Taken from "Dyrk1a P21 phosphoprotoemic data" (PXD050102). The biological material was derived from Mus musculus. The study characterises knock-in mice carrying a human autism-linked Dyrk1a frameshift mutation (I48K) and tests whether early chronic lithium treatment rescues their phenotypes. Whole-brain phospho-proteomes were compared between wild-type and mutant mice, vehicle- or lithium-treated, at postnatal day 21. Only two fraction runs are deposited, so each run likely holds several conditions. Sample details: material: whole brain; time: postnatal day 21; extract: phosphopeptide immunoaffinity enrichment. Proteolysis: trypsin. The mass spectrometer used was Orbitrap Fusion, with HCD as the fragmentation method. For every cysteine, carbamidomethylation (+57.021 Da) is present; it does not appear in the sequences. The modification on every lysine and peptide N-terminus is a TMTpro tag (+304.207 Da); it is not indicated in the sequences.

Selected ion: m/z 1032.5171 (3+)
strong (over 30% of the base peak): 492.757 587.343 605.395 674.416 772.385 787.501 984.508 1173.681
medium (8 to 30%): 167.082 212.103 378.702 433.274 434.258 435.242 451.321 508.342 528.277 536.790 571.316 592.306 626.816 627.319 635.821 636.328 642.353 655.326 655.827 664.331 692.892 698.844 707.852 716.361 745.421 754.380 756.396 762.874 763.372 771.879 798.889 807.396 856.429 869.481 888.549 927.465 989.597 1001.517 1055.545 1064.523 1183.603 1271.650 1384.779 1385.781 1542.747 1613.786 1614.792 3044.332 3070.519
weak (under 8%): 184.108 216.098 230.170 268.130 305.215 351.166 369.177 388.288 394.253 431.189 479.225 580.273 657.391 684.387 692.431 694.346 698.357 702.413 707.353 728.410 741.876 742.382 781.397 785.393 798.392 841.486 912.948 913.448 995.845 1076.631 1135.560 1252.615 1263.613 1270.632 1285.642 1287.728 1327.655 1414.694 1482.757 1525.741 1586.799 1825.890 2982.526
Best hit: EHANIDAQSGSQAPNPSTTIS(ph)PGK (99%)
Modifications: phosphorylation on S21 | Explained intensity: 75% | Backbone bonds with an ion: 17 of 23 | Protein's organism: Mus musculus | Measured neutral mass: 3094.529 Da | Order taken from the database: P14-N15, P16-S21
Ions assigned: y3 605.395, b6 984.508, y4-H3PO4 674.416, y9-H3PO4 1173.681, y9-H3PO4^2 587.343, y5-H3PO4 787.501, b6^2 492.757, PN internal 212.103, b8^2 592.306, b13 isotope 1614.792, y11-H3PO4 isotope 1385.781, b7^2 528.277, b7 1055.545, y11-H3PO4 1384.779, b13^2 807.396, y6-H3PO4 888.549, b13 1613.786, b4 756.396, b5 869.481, b8 1183.603, b4^2 378.702, b12-H2O^2 isotope 763.372, y2 508.342, b2 571.316, y9^2 636.328, y11-H3PO4^2 692.892, y1 451.321, b11^2 707.852, b11-H2O^2 698.844, b3 642.353, b12^2 771.879, b12 1542.747, b12-H2O^2 762.874, y7-H3PO4 989.597, b1 434.258, b9^2 635.821, y9 1271.650, b10-H2O^2 isotope 655.827, b13-NH3^2 798.889, y4-H2O 754.380, b10-H2O^2 655.326, b10^2 664.331, b9-H2O^2 626.816, b5^2 435.242, y15 1825.890, y12-H3PO4^2 728.410, y11^2 isotope 742.382, b11 1414.694, b9 1270.632, y11 1482.757, y8-H3PO4 1076.631, y15^2 913.448, y5-H3PO4^2 394.253, a5 841.486, cleaved tag 305.215, b13-H2O^2 798.392, PN-CO internal 184.108, b10 1327.655, b9-H2O 1252.615, QS internal 216.098, y10-H3PO4 1287.728, b15^2 912.948, y11^2 741.876